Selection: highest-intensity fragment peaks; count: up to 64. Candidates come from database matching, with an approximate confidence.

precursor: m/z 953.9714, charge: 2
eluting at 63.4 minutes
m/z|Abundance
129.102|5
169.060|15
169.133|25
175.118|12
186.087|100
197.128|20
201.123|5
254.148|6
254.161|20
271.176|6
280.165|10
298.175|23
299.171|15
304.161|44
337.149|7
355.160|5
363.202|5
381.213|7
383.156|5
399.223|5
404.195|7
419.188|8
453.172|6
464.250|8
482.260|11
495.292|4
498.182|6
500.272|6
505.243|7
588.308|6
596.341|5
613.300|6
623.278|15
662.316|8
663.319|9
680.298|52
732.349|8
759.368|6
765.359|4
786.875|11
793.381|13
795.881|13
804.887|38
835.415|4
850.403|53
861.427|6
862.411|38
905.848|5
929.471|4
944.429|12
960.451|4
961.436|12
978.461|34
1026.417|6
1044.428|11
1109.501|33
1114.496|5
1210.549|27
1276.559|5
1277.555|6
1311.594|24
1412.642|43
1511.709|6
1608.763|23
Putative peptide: ANIPVTTTMQGLGGFDER - 99%
PTMs: none | Elemental formula: C81H131N23O28S | Theoretical neutral mass: 1905.9255 Da | Precursor mass error: +1.5 ppm | Intensity explained: 74% | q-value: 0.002 | Measured neutral mass: 1905.928 Da | Stretches of unproven order: A1-N2, G14-F15
Labelled peaks: b_2 = 186.087; y_8 = 850.403; y_6 = 680.298; y_2 = 304.161; y_13 = 1412.642; y_15++ = 804.887; y_9 = 978.461; y_10 = 1109.501; y_11 = 1210.549; internal-PV-CO = 169.133; y_12 = 1311.594; y_15 = 1608.763; internal-PVT = 298.175; internal-PV = 197.128; b_3 = 299.171; b_2-NH3 = 169.060; y_5 = 623.278; y_15-H2O++ = 795.881; y_7 = 793.381; y_9-NH3 = 961.436; y_1 = 175.118; internal-PVT-H2O = 280.165; y_3 = 419.188; y_14 = 1511.709; a_3 = 271.176; y_16++ = 861.427; internal-PVTTT = 500.272; internal-PVTT = 399.223; b_6 = 596.341; internal-VT = 201.123; y_9-H2O = 960.451; b_5 = 495.292; b_9 = 929.471

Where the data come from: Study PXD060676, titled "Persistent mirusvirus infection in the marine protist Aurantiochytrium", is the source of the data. The study asks whether two mirusvirus-like genomic elements in the marine protist Aurantiochytrium limacinum, an episome (AurliV-1) and a chromosomal integrant (AurliV-2), are expressed and produce virions. Proteomes of cells grown in standard medium and under starvation were compared by label-free DDA and DIA LC-MS/MS to detect and quantify viral proteins. Sample conditions: organism: Aurantiochytrium limacinum; strain: ATCC MYA-1381. Cleaved with trypsin. The fragmentation method was HCD, and the measurements were made on Orbitrap Fusion Lumos.